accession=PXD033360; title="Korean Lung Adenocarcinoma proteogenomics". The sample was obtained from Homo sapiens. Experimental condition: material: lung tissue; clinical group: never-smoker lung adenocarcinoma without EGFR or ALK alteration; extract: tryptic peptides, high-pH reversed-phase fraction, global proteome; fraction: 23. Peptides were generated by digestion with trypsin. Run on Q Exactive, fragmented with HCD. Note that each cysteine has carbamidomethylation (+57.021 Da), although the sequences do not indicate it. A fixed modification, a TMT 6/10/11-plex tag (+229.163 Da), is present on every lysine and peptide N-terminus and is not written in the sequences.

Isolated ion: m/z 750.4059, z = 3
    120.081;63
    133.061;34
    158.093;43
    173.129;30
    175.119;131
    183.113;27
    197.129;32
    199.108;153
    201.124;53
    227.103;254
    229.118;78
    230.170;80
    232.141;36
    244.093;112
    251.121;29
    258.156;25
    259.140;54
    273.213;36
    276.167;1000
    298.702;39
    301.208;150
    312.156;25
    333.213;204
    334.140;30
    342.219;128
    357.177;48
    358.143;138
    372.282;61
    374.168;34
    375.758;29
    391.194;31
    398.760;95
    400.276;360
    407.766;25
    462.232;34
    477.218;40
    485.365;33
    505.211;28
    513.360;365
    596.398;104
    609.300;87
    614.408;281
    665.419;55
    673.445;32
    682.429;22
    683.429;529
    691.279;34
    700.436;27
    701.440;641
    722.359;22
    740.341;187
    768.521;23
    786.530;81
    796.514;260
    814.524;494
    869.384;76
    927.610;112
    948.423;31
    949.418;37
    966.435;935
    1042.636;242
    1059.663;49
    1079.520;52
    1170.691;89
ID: AVITSLLDQIPEMFADTR (secure)
Mods: only the fixed ones; Calculated mass: 2248.1976 Da; Error: -0.8 ppm; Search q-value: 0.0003; Organism: Homo sapiens; Order not shown by the fragments: none
What each peak is: 276.17 (y2+), 966.44 (y8+), 701.44 (b5+), 683.43 (b5-H2O+), 814.52 (b6+), 513.36 (b3+), 400.28 (b2+), 614.41 (b4+), 796.51 (b6-H2O+), 227.10 (internal PE), 1042.64 (b8+), 740.34 (y6+), 199.11 (internal PE-CO), 301.21 (b1+), 358.14 (internal PEM), 175.12 (y1+), 244.09 (internal DQ), 927.61 (b7+), 596.40 (b4-H2O+), 1170.69 (b9+), 609.30 (y5+), 786.53 (a6+), 230.17 (tag ion), 229.12 (internal LD), 869.38 (y7+), 120.08 (immonium F), 372.28 (a2+), 259.14 (y2-NH3+), 201.12 (internal SL), 1079.52 (y9+), 357.18 (internal LDQ), 158.09 (y1-NH3+), 949.42 (y8-NH3+), 273.21 (a1+), 691.28 (internal PEMFAD), 374.17 (y3-NH3+), 462.23 (y4+), 485.37 (a3+), 673.45 (a5+), 948.42 (y8-H2O+), 391.19 (y3+), 173.13 (internal SL-CO), 334.14 (internal FAD), 505.21 (internal PEMF), 183.11 (internal SL-H2O), 258.16 (y2-H2O+)